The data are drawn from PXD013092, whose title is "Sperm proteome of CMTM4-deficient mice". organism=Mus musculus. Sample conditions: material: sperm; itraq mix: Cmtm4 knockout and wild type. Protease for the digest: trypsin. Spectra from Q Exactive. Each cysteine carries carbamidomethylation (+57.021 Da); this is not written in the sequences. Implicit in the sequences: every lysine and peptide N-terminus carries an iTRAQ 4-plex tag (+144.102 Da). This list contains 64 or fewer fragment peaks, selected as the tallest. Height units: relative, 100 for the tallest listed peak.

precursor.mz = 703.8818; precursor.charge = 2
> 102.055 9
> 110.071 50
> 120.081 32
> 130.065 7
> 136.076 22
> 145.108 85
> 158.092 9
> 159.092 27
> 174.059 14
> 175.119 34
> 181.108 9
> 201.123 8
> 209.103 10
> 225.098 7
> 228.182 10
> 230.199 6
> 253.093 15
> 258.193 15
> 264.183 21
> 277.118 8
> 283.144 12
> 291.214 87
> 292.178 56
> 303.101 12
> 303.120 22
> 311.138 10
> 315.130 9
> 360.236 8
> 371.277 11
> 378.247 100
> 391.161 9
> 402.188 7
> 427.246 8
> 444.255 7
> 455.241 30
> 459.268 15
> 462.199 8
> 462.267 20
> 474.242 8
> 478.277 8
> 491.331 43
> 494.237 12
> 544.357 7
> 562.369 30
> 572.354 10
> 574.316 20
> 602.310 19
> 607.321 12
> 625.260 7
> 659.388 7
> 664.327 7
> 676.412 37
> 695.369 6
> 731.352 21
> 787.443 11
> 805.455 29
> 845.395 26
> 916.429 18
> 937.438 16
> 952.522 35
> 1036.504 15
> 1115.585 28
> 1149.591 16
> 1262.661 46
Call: FYFENALSK (99%)
Molecular formula: C62[13C]6H99N13[15N]2O17
Theoretical neutral mass: 1405.7485 Da
Mass error: +0.4 ppm
Matched intensity: 65%
Bond coverage: 8 of 8
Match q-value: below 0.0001
From protein: Calcium/calmodulin-dependent protein kinase type II subunit delta (Camk2d, Q6PHZ2)
Protein's organism: Mus musculus
Precursor neutral mass: 1405.749 Da
Stretches of unproven order: none
Peak assignments: 102.06 = Imm-E, 120.08 = Imm-F, 136.08 = Imm-Y, 145.11 = intact tag, 201.12 = internal-LS, 264.18 = a1, 277.12 = internal-FE, 283.14 = internal-YF-CO, 291.21 = y1, 292.18 = b1, 311.14 = internal-YF, 315.13 = internal-ENA, 360.24 = y2-H2O, 378.25 = y2, 391.16 = internal-FEN, 427.25 = a2, 455.24 = b2, 462.20 = internal-FENA, 491.33 = y3, 544.36 = y4-H2O, 562.37 = y4, 574.32 = a3, 602.31 = b3, 659.39 = y5-NH3, 676.41 = y5, 695.37 = precursor-NH3^2, 731.35 = b4, 787.44 = y6-H2O, 805.46 = y6, 845.40 = b5, 916.43 = b6, 952.52 = y7, 1115.59 = y8